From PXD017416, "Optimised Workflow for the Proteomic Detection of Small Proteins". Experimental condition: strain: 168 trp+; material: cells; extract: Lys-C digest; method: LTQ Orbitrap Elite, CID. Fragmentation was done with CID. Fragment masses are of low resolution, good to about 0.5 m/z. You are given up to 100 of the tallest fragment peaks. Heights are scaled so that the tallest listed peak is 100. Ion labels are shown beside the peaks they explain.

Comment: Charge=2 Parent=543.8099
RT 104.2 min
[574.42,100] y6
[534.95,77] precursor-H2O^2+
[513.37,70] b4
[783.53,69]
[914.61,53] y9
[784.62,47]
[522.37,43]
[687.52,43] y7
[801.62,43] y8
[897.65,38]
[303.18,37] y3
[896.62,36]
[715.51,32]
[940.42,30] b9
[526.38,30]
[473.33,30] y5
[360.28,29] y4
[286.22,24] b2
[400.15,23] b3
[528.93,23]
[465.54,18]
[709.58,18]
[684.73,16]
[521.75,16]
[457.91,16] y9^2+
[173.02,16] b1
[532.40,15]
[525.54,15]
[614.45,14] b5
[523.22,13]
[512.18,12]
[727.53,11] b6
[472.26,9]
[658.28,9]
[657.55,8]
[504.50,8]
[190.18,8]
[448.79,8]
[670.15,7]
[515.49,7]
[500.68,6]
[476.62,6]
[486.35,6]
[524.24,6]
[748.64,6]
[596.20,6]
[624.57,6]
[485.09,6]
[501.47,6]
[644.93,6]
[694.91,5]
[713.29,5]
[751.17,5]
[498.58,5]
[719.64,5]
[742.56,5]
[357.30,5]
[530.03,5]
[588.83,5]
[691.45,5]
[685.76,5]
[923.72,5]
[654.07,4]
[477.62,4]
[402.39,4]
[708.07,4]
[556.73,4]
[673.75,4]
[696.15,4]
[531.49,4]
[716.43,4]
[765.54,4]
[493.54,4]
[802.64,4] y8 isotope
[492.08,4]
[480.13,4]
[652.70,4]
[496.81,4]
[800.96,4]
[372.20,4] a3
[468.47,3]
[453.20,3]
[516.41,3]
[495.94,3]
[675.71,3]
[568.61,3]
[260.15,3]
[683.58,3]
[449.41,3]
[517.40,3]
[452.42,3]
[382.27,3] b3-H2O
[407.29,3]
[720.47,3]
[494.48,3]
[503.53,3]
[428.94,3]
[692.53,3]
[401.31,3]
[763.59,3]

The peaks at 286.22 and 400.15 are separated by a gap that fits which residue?
The difference is 113.93, which corresponds to asparagine (N), residue mass 114.04.

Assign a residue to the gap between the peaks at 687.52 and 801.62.
They sit 114.10 apart, and that matches asparagine (N) (residue mass 114.04).

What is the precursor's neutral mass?
1085.605 Da = 2 × (m/z − 1.00728).

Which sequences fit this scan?
[Carbamyl]-ELNLTLGGVK
Certainty: 0.90

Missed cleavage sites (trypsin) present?
Count: 0.

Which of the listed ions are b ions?
b1, b2, b3, b4, b5, b6 and b9.